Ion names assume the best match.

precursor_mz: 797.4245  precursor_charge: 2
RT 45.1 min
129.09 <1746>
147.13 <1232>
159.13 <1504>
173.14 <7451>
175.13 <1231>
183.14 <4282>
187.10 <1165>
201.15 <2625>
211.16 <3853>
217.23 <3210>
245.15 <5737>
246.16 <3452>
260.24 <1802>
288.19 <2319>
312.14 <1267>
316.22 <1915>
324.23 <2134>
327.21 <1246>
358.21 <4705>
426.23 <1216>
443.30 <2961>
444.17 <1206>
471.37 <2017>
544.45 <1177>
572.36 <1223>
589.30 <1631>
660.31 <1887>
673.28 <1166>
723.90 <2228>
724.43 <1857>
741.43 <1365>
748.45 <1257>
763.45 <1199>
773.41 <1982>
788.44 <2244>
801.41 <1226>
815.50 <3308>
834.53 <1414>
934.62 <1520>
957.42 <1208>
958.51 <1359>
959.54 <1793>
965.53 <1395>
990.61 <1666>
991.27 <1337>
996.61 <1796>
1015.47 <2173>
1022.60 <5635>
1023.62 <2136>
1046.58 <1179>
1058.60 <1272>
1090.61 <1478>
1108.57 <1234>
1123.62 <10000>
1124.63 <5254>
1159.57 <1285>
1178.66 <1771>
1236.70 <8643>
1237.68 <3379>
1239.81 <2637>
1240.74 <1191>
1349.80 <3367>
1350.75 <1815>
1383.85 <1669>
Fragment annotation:
129.09 → y1-H2O
147.13 → y1
217.23 → a2
245.15 → b2
260.24 → y2
358.21 → b3
443.30 → y4-NH3 or a4
471.37 → b4
544.45 → a5
572.36 → b5
723.90 → y13(2+)
788.44 → parent-H2O(2+)
834.53 → y7
965.53 → y8
1022.60 → y9
1023.62 → y9+i
1123.62 → y10
1124.63 → y10+i
1236.70 → y11
1237.68 → y11+i
1349.80 → y12
1350.75 → y12+i
Interpretation: FPIITGMEMNSIIK
Chance of being right: 99%
Runners-up: none
Theoretical neutral mass: 1592.8306 Da | Error: +2.4 ppm | Share of listed intensity explained: 48% | From protein: Solute binding protein-like protein (Nmar_0618, A9A385) | Organism: Nitrosopumilus maritimus | Order not shown by the fragments: E8-I12

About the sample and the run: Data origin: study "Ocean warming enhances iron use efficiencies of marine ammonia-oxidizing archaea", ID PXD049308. Source organism: Nitrosopumilus maritimus SCM1. The sample: strain: SCM1; material: whole cells; medium: trace metal clean medium with 1 mM ammonia. The proteins were cleaved with trypsin. MS instrument: Orbitrap Fusion. Fragment m/z values are accurate only to about 0.5.